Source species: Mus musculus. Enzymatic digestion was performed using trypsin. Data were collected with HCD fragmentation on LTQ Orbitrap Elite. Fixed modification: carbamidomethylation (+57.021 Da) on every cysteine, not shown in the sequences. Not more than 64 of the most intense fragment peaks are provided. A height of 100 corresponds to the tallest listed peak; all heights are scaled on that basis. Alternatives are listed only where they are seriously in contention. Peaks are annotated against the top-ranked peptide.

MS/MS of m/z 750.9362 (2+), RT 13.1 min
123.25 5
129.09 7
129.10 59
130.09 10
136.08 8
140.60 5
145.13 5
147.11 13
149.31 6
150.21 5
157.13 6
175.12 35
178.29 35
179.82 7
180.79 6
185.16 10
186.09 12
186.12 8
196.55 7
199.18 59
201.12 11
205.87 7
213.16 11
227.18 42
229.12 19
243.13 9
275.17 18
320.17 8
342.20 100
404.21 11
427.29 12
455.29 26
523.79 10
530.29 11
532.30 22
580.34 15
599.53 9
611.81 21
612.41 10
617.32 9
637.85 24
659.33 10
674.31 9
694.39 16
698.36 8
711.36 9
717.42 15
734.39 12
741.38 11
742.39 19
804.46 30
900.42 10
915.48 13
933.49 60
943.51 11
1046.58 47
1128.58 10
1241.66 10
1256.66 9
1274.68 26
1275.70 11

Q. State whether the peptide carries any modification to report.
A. No modifications to list.

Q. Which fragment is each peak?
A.
147.11 y1 +K
275.17 y3 +GA
404.21 y4 +E
532.30 y5 +K
717.42 y7 +GK
804.46 y8 +S
933.49 y9 +E
1046.58 y10 +I
523.79 y10^2
580.34 y11^2 +L
1274.68 y12 +D
637.85 y12^2
694.39 y13^2 +L
227.18 b2 +IL
342.20 b3 +D
455.29 b4 +L
129.10 y1-18
130.09 y1-17
201.12 y2-17
915.48 y9-18
199.18 a2
186.12 int(GK)
229.12 int(LD)
243.13 int(IE)

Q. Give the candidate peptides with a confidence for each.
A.
* ILDLIESGKKEGAK | 0.99